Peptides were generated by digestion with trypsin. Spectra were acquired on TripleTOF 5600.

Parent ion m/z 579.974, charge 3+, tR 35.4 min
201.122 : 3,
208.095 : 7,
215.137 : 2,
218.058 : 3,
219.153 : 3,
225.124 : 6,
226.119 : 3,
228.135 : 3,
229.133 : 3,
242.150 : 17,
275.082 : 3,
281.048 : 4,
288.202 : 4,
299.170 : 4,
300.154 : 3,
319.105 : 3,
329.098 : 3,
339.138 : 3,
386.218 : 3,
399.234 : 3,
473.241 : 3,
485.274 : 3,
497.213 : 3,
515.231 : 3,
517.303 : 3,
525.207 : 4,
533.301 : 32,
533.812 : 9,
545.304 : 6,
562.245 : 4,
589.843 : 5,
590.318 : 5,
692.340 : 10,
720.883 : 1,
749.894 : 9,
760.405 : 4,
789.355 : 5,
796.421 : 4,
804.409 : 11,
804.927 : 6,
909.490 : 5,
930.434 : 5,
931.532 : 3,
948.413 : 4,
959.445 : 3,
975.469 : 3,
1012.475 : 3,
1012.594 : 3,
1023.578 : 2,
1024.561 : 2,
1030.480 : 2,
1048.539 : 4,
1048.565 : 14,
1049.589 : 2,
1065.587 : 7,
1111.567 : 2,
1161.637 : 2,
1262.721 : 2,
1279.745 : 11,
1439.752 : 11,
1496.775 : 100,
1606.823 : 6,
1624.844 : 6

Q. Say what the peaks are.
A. 1496.775 [y13] | 533.301 [y9²⁺] | 242.150 [b2] | 1048.565 [y9-NH3] | 1279.745 [y11] | 804.409 [y14-NH3²⁺] | 1439.752 [y12] | 1065.587 [y9] | 1624.844 [y14] | 1606.823 [y14-H2O] | 225.124 [b2-NH3] | 589.843 [y10²⁺] | 299.170 [b3] | 218.058 [GC[Carbamidomethyl] internal] | 228.135 [IN internal] | 319.105 [GC[Carbamidomethyl]T internal] | 386.218 [y3] | 1161.637 [y10-NH3] | 1262.721 [y11-NH3]

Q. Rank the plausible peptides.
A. IQGC[Carbamidomethyl]TIPINQARPNR (99%)

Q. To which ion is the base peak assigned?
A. m/z 1496.775 is assigned as y13, that is, the last 13 residues (GCTIPINQARPNR), charge 1+.

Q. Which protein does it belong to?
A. 10-formyltetrahydrofolate dehydrogenase (ALDH1L1, A0A8C7PB07), residues 554 to 568 (shared; other genes: 1).

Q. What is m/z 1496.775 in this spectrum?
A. The identity of the m/z 1496.775 peak is y13: the last 13 residues (GCTIPINQARPNR), charge 1+.